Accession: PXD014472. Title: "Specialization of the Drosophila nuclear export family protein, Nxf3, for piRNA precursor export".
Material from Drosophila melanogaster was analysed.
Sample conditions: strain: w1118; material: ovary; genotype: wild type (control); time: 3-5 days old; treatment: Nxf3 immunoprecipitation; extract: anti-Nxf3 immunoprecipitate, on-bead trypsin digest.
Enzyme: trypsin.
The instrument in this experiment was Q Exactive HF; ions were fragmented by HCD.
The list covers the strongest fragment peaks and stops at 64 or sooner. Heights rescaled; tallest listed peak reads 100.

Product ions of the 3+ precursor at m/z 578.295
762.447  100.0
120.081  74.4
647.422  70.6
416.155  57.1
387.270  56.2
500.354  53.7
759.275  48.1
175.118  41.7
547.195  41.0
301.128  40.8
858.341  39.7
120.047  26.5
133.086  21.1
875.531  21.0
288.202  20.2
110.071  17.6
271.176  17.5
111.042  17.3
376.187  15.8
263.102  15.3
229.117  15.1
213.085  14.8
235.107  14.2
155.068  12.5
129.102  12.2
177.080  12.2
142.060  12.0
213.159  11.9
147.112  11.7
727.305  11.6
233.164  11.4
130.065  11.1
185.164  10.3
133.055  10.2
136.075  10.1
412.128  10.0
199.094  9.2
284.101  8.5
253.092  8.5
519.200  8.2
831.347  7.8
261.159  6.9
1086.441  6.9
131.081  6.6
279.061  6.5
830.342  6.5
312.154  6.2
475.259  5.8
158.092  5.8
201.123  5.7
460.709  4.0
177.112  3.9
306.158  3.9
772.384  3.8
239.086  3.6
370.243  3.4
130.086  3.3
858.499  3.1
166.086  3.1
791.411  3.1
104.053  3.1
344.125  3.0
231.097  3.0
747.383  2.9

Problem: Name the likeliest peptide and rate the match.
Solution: YHDMPDVLDFLVLR
Conf.: 0.99
Next best: n/a

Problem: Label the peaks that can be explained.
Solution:
104.053: imm M
110.071: imm H
120.081: imm F
136.075: imm Y
158.092: y1-NH3+
175.118: y1+
185.164: VL-CO internal
201.123: LD-CO internal
213.085: PD internal
213.159: VL internal
229.117: LD internal
233.164: FL-CO internal
235.107: DF-CO internal
253.092: HD internal
261.159: FL internal
263.102: DF internal
271.176: y2-NH3+
288.202: y2+
301.128: b2+
312.154: PDV internal
344.125: DMP internal
370.243: y3-NH3+
376.187: LDF internal
387.270: y3+
416.155: b3+
500.354: y4+
519.200: a4+
547.195: b4+
647.422: y5+
759.275: b6+
762.447: y6+
830.342: a7+
858.341: b7+
858.499: y7-NH3+
875.531: y7+
1086.441: b9+

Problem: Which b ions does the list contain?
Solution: b2, b3, b4, b6, b7 and b9.

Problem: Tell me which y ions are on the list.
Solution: y1, y2, y3, y4, y5, y6 and y7.

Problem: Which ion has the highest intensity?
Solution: The ion observed at m/z 762.447 is y6+. It represents the last 6 residues (DFLVLR), charge 1+.